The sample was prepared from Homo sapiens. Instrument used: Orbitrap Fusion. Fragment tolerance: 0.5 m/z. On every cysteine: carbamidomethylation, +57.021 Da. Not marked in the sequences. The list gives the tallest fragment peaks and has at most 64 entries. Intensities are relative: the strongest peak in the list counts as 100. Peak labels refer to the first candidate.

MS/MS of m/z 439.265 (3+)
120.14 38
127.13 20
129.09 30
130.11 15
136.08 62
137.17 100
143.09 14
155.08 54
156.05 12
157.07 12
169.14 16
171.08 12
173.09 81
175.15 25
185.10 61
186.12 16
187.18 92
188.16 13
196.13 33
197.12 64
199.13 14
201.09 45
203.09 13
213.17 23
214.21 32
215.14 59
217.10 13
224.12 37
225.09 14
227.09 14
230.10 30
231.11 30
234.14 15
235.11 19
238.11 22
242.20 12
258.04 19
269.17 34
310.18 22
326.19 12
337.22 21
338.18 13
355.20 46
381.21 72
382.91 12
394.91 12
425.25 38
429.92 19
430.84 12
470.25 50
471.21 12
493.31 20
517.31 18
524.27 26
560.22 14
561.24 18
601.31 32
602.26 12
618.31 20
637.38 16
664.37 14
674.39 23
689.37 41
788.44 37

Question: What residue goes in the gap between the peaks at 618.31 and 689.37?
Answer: The gap comes to 71.06. The residue that fits is alanine (A), residue mass 71.04.

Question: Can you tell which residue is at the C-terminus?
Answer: K (lysine).

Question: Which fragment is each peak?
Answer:
y1 155.08
y3 381.21
y4 517.31
y5 618.31
y6 689.37
y7 788.44
y7++ 394.91
b2 201.09
a2 173.09

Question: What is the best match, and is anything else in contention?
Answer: AEITLVATK(+8)PEK(+8)
Estimated confidence: 99%

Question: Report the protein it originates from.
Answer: Coatomer subunit gamma-2 (COPG2, Q9UBF2), residues 591 to 602.